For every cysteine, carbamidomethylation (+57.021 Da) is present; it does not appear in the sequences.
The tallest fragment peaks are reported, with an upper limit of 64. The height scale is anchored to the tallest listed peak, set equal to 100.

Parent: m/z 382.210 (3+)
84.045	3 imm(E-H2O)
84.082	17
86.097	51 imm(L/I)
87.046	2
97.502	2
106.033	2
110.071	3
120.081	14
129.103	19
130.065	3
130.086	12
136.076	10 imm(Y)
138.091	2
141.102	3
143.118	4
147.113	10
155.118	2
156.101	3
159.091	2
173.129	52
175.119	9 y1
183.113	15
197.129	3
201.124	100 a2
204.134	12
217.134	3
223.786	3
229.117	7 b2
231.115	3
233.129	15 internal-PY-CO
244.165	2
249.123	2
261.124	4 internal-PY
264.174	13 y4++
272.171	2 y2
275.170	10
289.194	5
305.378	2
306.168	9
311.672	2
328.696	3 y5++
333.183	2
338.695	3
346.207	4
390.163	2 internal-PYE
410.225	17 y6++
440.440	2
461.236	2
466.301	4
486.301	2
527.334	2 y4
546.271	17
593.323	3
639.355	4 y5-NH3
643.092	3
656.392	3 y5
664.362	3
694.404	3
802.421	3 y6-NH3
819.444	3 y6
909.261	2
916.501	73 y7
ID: DLPYEVRPR
Match probability: 98%
Modifications: none | Calculated monoisotopic mass: 1143.6037 Da | Share of listed intensity explained: 54% | Bond coverage: 6 of 8 | Protein's organism: Verticillium dahliae | Stretches of unproven order: D1-L2, V6-R7

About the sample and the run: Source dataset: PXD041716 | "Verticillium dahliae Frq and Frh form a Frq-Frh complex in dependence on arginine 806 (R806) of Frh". Derived from Verticillium dahliae JR2. The sample: strain: JR2; material: mycelium; medium: simulated xylem medium; time: 2 days; extract: GFP pull-down eluate. Protease for the digest: trypsin. Instrument | Q Exactive HF. Peaks come from MaxQuant's processed lists, in which most multiply charged fragments are given as 1+.